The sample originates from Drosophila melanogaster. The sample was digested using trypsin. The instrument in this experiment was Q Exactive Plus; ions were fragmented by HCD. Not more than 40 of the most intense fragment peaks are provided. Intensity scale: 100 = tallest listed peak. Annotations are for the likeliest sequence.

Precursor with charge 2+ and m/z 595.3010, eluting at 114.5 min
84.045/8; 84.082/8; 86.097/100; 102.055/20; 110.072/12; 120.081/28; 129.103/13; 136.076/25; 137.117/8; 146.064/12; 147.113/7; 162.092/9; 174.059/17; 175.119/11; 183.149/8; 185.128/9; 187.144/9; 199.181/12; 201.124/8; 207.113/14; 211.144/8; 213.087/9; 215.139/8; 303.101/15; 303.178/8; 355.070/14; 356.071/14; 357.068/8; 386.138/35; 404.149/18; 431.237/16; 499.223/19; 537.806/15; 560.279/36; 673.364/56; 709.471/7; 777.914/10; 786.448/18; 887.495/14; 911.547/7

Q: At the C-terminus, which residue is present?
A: Arginine (R)

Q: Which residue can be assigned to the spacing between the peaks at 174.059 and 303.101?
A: Gap 129.042: glutamate (E), residue mass 129.043.

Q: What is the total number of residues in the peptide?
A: Peptide length = 9 residues.

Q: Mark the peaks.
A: E-H2O immonium at 84.045 | L/I immonium at 86.097 | E immonium at 102.055 | a1 at 146.064 | b1 at 174.059 | y1 at 175.119 | int TL-CO at 187.144 | int TL at 215.139 | b2 at 303.101 | y2 at 303.178 | b3-H2O at 386.138 | b3 at 404.149 | y3 at 431.237 | b4-H2O at 499.223 | y4 at 560.279 | y5 at 673.364 | y6 at 786.448 | y7 at 887.495

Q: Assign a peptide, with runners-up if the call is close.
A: {"[Acetyl]-METLLEQQR": "confident"}

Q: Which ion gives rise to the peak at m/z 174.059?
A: m/z 174.059, ion b1, the first residue (M), charge 1+.

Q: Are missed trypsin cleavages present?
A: No missed cleavages.